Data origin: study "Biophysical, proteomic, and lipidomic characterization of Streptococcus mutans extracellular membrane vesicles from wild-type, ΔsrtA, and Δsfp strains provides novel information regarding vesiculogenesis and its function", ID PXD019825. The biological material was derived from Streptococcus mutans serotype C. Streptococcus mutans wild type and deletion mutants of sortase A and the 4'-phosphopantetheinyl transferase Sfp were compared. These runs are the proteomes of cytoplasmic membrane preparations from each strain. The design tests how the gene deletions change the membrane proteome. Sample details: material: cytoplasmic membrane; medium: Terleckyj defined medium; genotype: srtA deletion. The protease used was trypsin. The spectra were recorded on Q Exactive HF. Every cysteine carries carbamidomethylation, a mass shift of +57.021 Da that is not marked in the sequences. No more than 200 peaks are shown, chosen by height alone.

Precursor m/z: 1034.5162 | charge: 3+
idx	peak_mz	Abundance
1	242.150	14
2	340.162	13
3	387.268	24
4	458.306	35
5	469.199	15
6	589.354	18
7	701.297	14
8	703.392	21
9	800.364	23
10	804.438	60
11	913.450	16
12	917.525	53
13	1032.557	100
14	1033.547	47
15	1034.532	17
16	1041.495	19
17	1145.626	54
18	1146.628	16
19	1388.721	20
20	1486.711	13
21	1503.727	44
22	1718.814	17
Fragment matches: 242.150 is LQ internal; 340.162 is PNQ internal; 387.268 is y3; 458.306 is y4; 589.354 is y5; 701.297 is b6; 703.392 is y6; 800.364 is b7; 804.438 is y7; 913.450 is b8; 917.525 is y8; 1032.557 is y9; 1041.495 is b9; 1145.626 is y10; 1146.628 is y10 13C; 1388.721 is y12; 1486.711 is y13-NH3; 1503.727 is y13; 1718.814 is y15
Shortlist:
1) TPNQEMVLQLQTSQDDQLDLTNMALVR	near certain
Elemental formula: C129H217N37O47S2; Monoisotopic mass: 3100.5169 Da; Backbone bonds with an ion: 15 of 26; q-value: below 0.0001; Taxon: Streptococcus mutans; Observed mass: 3100.527 Da